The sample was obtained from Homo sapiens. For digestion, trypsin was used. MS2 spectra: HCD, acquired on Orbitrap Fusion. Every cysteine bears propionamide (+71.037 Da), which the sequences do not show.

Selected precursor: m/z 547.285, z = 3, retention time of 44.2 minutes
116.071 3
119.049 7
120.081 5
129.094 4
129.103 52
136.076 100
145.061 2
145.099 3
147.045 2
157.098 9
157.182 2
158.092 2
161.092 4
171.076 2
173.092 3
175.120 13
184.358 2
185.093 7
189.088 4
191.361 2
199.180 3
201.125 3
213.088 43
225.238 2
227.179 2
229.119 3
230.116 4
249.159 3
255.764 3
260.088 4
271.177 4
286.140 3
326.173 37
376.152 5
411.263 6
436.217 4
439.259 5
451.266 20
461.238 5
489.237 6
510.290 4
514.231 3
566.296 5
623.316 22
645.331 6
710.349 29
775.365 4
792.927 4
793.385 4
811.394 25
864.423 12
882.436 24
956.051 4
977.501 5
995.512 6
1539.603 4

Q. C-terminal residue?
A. Arginine, R.

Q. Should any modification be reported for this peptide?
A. No modification to report.

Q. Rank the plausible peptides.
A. GVYPDLLATSGDYLR, 99%

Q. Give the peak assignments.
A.
* 129.10 = a(2)
* 136.08 = imm. Y
* 145.06 = int SG
* 145.10 = int AT-CO
* 157.10 = b(2)
* 158.09 = y(1)-NH3
* 161.09 = int TS-CO
* 171.08 = int TS-H2O
* 173.09 = int AT
* 175.12 = y(1)
* 185.09 = int PD-CO
* 189.09 = int TS
* 201.13 = int DL-CO
* 213.09 = int PD
* 229.12 = int DL
* 260.09 = int SGD
* 271.18 = y(2)-NH3
* 326.17 = int PDL
* 376.15 = int YPD
* 439.26 = int PDLL
* 451.27 = y(3)
* 489.24 = int YPDL
* 510.29 = int PDLLA
* 514.23 = b(5)-H2O
* 566.30 = y(4)
* 623.32 = y(5)
* 645.33 = b(6)
* 710.35 = y(6)
* 793.39 = y(7)-H2O
* 811.39 = y(7)
* 864.42 = y(8)-H2O
* 882.44 = y(8)
* 977.50 = y(9)-H2O
* 995.51 = y(9)

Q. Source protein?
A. DDB1- and CUL4-associated factor 7 (DCAF7, P61962), residues 82 to 96.